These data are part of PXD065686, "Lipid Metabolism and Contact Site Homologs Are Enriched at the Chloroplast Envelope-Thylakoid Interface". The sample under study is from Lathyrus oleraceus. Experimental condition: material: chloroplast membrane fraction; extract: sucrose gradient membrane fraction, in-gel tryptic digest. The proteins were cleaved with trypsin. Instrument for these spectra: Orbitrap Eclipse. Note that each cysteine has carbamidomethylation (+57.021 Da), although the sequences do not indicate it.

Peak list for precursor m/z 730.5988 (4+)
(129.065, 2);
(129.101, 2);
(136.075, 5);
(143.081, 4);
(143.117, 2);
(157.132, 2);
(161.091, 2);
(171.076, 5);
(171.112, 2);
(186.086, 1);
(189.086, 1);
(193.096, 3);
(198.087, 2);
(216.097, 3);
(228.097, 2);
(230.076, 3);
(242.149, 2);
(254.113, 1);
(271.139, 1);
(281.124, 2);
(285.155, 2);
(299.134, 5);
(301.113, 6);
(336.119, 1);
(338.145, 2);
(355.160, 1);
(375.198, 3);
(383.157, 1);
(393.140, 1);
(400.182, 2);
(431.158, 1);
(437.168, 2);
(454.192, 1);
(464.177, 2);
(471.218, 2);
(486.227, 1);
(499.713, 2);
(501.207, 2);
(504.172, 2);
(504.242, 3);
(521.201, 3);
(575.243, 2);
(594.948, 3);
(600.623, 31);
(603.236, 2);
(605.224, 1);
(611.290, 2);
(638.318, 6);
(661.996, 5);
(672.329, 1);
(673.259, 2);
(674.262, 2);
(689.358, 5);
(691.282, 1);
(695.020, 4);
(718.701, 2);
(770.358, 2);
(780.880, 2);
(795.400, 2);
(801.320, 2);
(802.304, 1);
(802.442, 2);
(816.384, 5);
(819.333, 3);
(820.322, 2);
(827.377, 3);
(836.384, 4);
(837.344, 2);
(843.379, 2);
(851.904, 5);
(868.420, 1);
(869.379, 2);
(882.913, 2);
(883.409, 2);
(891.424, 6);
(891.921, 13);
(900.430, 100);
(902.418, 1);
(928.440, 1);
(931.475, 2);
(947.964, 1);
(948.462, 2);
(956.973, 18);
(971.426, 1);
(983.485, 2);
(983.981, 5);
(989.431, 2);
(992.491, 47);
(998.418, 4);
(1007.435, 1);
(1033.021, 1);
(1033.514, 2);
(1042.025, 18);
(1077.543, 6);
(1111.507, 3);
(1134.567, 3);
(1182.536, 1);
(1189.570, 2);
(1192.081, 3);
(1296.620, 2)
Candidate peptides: {"GASTGYDNAVALPAGGRGDEEELGKENNK": "99%"}
Modified residues: none
Chemical formula: C120H191N37O48
Monoisotopic mass: 2918.3642 Da
Intensity explained: 80%
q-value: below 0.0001
Order not shown by the fragments: G1-A2, G5-Y6, G15-D19, G24-K25, N27-K29
Peak identities: 129.07 -> b2; 129.10 -> y1-H2O; 136.08 -> imm(Y); 143.12 -> internal AV-CO; 161.09 -> internal ST-CO; 171.08 -> internal ST-H2O; 171.11 -> internal AV; 186.09 -> internal NA; 189.09 -> internal ST; 198.09 -> b3-H2O; 216.10 -> b3; 230.08 -> internal DN; 242.15 -> internal AVA; 285.16 -> internal NAV; 299.13 -> b4-H2O; 301.11 -> internal DNA; 336.12 -> internal GYD; 375.20 -> y3; 393.14 -> internal YDN; 400.18 -> internal DNAV; 437.17 -> internal TGYD; 464.18 -> internal YDNA; 486.23 -> y4-H2O; 504.24 -> y4; 600.62 -> y17+++; 638.32 -> y18+++; 662.00 -> y19+++; 672.33 -> y6-NH3; 689.36 -> y6; 695.02 -> y20+++; 718.70 -> y21+++; 802.44 -> y7; 816.38 -> y15++; 819.33 -> b9-H2O; 837.34 -> b9; 851.90 -> y16++; 868.42 -> y25+++; 891.42 -> y17-H2O++; 891.92 -> y17-NH3++; 900.43 -> y17++; 947.96 -> y18-H2O++; 948.46 -> y18-NH3++; 956.97 -> y18++; 983.49 -> y19-H2O++; 983.98 -> y19-NH3++; 989.43 -> b11-H2O; 992.49 -> y19++; 1007.44 -> b11; 1033.02 -> y20-H2O++; 1033.51 -> y20-NH3++; 1042.03 -> y20++; 1077.54 -> y21++; 1134.57 -> y22++; 1189.57 -> y10; 1192.08 -> y23++